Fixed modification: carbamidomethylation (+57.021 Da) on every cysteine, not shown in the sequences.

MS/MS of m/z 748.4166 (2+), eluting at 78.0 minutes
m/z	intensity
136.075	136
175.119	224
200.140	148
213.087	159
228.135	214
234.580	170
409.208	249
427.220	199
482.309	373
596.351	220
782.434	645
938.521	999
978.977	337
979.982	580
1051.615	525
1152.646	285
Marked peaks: 175.12 = y1, 482.31 = y4, 596.35 = y5, 782.43 = y6, 938.52 = y7, 1152.65 = y9, 213.09 = b2-H2O, 427.22 = b4-H2O
Suggested sequence: ETITLK(+27.99)WNPPLR
Confidence: 0.90
Explained intensity: 57%
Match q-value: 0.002
Protein's organism: Mus musculus
Measured neutral mass: 1494.819 Da

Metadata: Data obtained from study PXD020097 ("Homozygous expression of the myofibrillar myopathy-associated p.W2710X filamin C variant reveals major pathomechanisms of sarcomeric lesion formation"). Species of origin: Mus musculus. The study examines homozygous knock-in mice carrying the myofibrillar myopathy-associated filamin C p.W2711X truncation to uncover mechanisms of sarcomeric lesion formation. Type I and type II fibers were laser-microdissected from soleus muscle of homozygous and wild-type mice and compared by label-free spectral-counting proteomics. The sample: material: soleus muscle fiber sarcoplasm, laser-microdissected; extract: tryptic digest. Enzyme: trypsin. The instrument was Q Exactive.